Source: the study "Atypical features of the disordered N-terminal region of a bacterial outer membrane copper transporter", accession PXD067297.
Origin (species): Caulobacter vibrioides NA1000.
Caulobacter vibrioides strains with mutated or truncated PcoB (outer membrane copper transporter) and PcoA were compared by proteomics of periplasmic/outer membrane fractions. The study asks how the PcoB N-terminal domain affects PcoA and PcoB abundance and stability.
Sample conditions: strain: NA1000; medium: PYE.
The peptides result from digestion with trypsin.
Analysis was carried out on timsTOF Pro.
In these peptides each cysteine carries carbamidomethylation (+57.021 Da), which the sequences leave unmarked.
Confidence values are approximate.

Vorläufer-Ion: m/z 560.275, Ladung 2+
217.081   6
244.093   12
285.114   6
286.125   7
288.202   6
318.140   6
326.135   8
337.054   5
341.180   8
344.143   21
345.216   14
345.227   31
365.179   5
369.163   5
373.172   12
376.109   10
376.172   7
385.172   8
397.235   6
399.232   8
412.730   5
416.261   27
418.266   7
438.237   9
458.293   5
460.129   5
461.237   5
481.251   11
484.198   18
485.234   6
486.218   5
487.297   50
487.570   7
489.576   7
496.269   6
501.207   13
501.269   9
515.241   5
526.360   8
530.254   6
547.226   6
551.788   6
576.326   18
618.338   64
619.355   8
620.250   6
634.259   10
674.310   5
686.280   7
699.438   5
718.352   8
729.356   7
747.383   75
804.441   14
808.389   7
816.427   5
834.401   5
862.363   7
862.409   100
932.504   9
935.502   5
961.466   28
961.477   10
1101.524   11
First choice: ASVDEMAAGLR
Assignment confidence: secure
Could also be: none
PTMs: none; Calculated monoisotopic mass: 1118.5390 Da; Explained intensity: 53%; Cleavages seen: 8 of 10; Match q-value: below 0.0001; Taxon: Caulobacter vibrioides; Measured neutral mass: 1118.535 Da
Marked peaks: 862.41 is y8; 747.38 is y7; 618.34 is y6; 487.30 is y5; 345.23 is y3; 416.26 is y4; 344.14 is internal-VDE; 484.20 is b5-H2O; 373.17 is b4; 961.48 is y9; 326.14 is internal-VDE-H2O; 399.23 is y4-NH3; 686.28 is b7-H2O; 288.20 is y2